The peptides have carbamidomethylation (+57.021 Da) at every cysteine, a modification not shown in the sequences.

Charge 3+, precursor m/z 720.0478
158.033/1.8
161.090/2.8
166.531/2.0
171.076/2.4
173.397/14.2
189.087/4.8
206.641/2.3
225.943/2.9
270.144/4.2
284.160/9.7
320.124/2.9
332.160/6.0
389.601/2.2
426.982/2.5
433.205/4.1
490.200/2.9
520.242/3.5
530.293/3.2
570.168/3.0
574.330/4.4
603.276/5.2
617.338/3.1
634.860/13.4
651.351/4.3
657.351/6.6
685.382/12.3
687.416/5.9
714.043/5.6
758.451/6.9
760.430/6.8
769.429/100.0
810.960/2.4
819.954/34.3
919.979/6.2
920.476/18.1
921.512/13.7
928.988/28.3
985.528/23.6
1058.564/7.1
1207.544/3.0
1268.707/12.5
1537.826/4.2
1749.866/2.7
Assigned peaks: a2 at 161.090 | b2-H2O at 171.076 | b2 at 189.087 | internal TPA at 270.144 | b3-H2O at 284.160 | internal W(diox)T at 320.124 | internal IW(diox) at 332.160 | internal TIW(diox) at 433.205 | b4 at 520.242 | y6 at 574.330 | b5-H2O at 603.276 | internal PATPLH at 617.338 | y12 2+ at 634.860 | y18 3+ at 657.351 | y13 2+ at 685.382 | y7 at 687.416 | parent-H2O 3+ at 714.043 | y8 at 758.451 | y15-H2O 2+ at 760.430 | y15 2+ at 769.429 | y16 2+ at 819.954 | y17-H2O 2+ at 919.979 | y17-NH3 2+ at 920.476 | y9 at 921.512 | y17 2+ at 928.988 | y18 2+ at 985.528 | y10 at 1058.564 | y12 at 1268.707
Best hit: STIW(diox)TPATPLHYALATGGLR, 90%
Formula: C98H152N26O29 | Calculated monoisotopic mass: 2157.1219 Da | Share of listed intensity explained: 87% | Bond coverage: 11 of 19 | From protein: Ycf48-like protein (FEAC_23920, A0A0D8FUA9) | Location: 267-286 | Protein's organism: Ferrimicrobium acidiphilum

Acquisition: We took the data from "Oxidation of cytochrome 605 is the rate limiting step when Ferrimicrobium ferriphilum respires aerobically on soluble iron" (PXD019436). Sample organism: Ferrimicrobium acidiphilum DSM 19497. Sample details: run type: fraction series; strain: DSM 19497; material: cells; fraction: basic reverse phase fraction 07. Protease used: trypsin. The mass spectrometer used was Orbitrap Fusion, with HCD as the fragmentation method.